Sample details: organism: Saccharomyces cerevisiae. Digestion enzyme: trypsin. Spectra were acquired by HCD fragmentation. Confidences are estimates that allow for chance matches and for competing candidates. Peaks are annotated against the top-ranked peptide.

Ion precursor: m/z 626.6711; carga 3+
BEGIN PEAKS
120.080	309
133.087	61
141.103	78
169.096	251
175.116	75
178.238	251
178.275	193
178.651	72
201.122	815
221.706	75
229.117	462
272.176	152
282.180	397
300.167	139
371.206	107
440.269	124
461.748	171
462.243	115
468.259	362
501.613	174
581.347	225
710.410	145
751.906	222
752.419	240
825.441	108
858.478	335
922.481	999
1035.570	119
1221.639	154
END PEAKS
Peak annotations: {"y7": 922.481, "a2": 201.122, "b2": 229.117, "internal PAL": 282.180, "internal PALW": 468.259, "y7-CH4SO": 858.478, "Imm-F": 120.080, "internal PA": 169.096, "internal PALWI": 581.347, "y12++": 751.906, "y12+++": 501.613, "y7++": 461.748, "y9": 1221.639, "y5": 710.410, "y8": 1035.570, "y6": 825.441, "internal ALW": 371.206, "internal PA-CO": 141.103, "y1": 175.116}
Plausible peptides: {"DLFPALWIPDLFM[Oxidation]KR": "firm"}
Chemical formula: C91H136N20O21S
Precursor mass error: +0.3 ppm
Backbone bonds with an ion: 8 of 14
Measured neutral mass: 1876.991 Da